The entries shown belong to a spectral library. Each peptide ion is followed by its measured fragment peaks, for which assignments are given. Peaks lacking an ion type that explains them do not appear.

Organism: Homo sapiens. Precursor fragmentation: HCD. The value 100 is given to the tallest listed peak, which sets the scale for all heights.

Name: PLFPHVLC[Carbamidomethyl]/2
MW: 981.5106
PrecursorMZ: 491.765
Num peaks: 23
120.081 34 Imm-F
133.043 11 Imm-C(cam)
179.049 68 y1
183.149 100 a2
211.144 45 b2
292.132 30 y2
296.666 44 b5^2
334.187 16 int PHV
346.200 18 b6^2
350.220 5 int HVL
358.213 9 b3
382.189 9 int FPH
447.272 12 int PHVL
481.256 15 int FPHV
495.269 5 int LFPH
528.260 29 y4
564.331 8 a5
592.324 29 b5
625.314 36 y5
663.396 9 a6
691.396 13 b6
772.382 24 y6
885.470 5 y7
Match confidence: very strong, 99%

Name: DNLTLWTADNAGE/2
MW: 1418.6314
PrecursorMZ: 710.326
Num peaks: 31
129.066 11 int AG
130.050 18 y1-18
148.061 43 y1
158.093 6 int NA-28
159.092 16 Imm-W
173.092 10 int TA
186.088 7 int NA
187.072 23 y2-18
205.083 69 y2
212.067 10 b2-18
215.140 11 int LT
230.078 100 b2
276.121 13 y3
301.115 27 int ADN
343.163 39 b3
372.153 16 y4-18
402.162 12 int TADN
426.199 85 b4-18
444.211 29 b4
474.197 7 int WTAD
505.188 11 y5
539.285 45 b5-18
557.291 20 b5
576.222 9 y6
659.275 17 y7-18
660.256 17 y7-17
677.273 29 y7
726.348 16 b6-17
743.371 17 b6
863.349 21 y8
1190.559 31 y11
Match confidence: very strong, 99%